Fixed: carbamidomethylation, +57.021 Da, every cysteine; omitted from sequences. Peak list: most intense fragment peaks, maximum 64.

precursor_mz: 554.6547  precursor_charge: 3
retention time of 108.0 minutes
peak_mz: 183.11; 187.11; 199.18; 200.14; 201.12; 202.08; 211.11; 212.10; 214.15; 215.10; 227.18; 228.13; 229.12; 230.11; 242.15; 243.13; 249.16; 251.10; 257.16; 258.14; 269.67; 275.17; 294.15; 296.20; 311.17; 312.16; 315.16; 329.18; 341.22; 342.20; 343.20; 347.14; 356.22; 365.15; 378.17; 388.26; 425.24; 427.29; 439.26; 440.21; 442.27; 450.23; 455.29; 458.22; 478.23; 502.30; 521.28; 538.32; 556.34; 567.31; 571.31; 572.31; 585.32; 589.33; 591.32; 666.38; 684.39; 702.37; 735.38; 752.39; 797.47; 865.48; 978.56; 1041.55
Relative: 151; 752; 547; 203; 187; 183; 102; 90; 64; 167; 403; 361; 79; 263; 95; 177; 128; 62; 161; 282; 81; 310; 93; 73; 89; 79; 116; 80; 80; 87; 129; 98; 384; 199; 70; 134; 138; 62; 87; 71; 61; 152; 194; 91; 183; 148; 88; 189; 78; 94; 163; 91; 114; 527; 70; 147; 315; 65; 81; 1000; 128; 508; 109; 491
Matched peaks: 183.11 internal VT-18 | 199.18 a2 | 200.14 internal NI-28 | 201.12 internal VT | 202.08 internal SN | 211.11 internal EV-18 | 212.10 internal TQ-18 | 227.18 b2 | 228.13 internal NI | 229.12 internal EV | 230.11 internal TQ | 242.15 internal QI | 243.13 internal LE | 251.10 internal YS | 257.16 y2-18 | 258.14 y2-17 | 275.17 y2 | 311.17 internal VTQ-18 | 315.16 internal SNI | 329.18 internal VTQ | 342.20 internal LEV | 343.20 internal TQI | 347.14 internal YSN-18 | 356.22 b3 | 365.15 internal YSN | 388.26 y3 | 427.29 a4 | 442.27 internal VTQI | 455.29 b4 | 458.22 internal EVTQ | 478.23 internal LYSN | 502.30 y4 | 538.32 b5-18 | 556.34 b5 | 571.31 y5-18 | 572.31 y5-17 | 589.33 y5 | 666.38 b6-18 | 684.39 b6 | 735.38 y6-17 | 752.39 y6 | 797.47 b7 | 865.48 y7 | 978.56 y8
Candidates:
  ILEVTQILYSNIQK (99%)
Intensity explained: 75%
Backbone bonds with an ion: 11 of 13
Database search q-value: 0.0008
Residues the ladder does not order: Q13-K14

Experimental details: Sample: Bombyx mori. Conditions of this sample: material: whole animal; time: egg, freshly laid (white); stage: egg. Protease: trypsin. The fragmentation method was HCD, and the measurements were made on Orbitrap Exploris 480.